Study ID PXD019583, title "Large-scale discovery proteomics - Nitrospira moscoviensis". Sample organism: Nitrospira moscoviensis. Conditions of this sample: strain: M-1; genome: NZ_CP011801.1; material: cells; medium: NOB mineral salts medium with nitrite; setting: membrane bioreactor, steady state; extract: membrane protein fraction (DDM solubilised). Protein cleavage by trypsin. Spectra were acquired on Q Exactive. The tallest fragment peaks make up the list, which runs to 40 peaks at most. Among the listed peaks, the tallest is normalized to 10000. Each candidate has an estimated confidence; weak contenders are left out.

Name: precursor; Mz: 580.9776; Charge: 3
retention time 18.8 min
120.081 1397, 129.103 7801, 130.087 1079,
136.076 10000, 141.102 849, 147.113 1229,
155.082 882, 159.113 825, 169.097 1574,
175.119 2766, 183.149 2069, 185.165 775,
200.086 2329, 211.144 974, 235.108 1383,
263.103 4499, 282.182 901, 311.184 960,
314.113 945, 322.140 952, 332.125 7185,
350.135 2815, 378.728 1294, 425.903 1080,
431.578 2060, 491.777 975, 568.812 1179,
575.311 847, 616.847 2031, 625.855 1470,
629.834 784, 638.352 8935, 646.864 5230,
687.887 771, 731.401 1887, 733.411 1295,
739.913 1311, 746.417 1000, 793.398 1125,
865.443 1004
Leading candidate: [Formyl]-AYSVPGRPENTRLPR (0.35) or none of these (0.65)
Observed mass: 1739.911 Da
Fragment assignments:
136.076  imm. Y
155.082  internal PG
175.119  y1
183.149  internal LP-CO
211.144  internal LP
235.108  a2
263.103  b2
311.184  internal PGR
322.140  a3
332.125  b3-H2O
350.135  b3
378.728  y6++
491.777  y8++
638.352  y11-NH3++
646.864  y11++
687.887  y12-NH3++
731.401  y13-NH3++
739.913  y13++